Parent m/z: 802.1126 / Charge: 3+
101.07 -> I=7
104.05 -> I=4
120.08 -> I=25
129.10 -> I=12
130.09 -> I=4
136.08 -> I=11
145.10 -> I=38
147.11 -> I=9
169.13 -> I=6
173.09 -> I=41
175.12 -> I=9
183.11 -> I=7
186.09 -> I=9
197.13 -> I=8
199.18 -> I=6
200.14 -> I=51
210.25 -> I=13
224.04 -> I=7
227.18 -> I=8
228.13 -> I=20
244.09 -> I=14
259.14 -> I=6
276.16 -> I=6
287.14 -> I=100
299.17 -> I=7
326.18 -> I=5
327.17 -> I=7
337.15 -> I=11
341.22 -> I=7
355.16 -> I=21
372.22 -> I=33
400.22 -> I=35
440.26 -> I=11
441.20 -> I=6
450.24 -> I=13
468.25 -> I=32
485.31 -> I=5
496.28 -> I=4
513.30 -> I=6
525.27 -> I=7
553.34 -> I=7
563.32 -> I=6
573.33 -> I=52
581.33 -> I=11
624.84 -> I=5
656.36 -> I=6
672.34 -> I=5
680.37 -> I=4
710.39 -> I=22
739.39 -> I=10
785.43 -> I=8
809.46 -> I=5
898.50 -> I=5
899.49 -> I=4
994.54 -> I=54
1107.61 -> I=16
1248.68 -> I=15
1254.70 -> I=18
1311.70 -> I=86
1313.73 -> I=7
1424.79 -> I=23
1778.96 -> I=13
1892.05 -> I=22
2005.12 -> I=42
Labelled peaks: {"147.11": "y1", "276.16": "y2", "573.33": "y5", "710.39": "y6", "809.46": "y7", "994.54": "y9", "1107.61": "y10", "1254.70": "y11", "1311.70": "y12", "656.36": "y12^2", "1424.79": "y13", "1778.96": "y17", "1892.05": "y18", "2005.12": "y19", "173.09": "b2", "287.14": "b3", "400.22": "b4", "513.30": "b5", "129.10": "y1-H2O", "130.09": "y1-NH3", "496.28": "b5-NH3", "145.10": "a2", "259.14": "a3", "372.22": "a4", "485.31": "a5", "186.09": "internal AN", "199.18": "internal IL-CO", "200.14": "internal NI-CO", "227.18": "internal IL", "228.13": "internal NI", "299.17": "internal ANI", "341.22": "internal NIL", "101.07": "imm(Q)", "120.08": "imm(F)"}
Proposed peptide: TANILLN(-nh3)GSLIGFIGQVHPSLEK
ID confidence: 0.65
Competing matches: other (0.35)

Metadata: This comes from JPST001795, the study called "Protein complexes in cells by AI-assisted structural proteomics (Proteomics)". The specimen is from Bacillus subtilis subsp. subtilis str. 168. In-cell crosslinking mass spectrometry (DSSO crosslinker) and co-fractionation mass spectrometry were combined to identify protein–protein interactions in Bacillus subtilis 168. The interactions were then modelled with AlphaFold-Multimer. A whole-cell label-free proteome of untreated cells was used to estimate protein abundance. Conditions of this sample: strain: 168. Protein cleavage by trypsin. Data were collected on Q Exactive.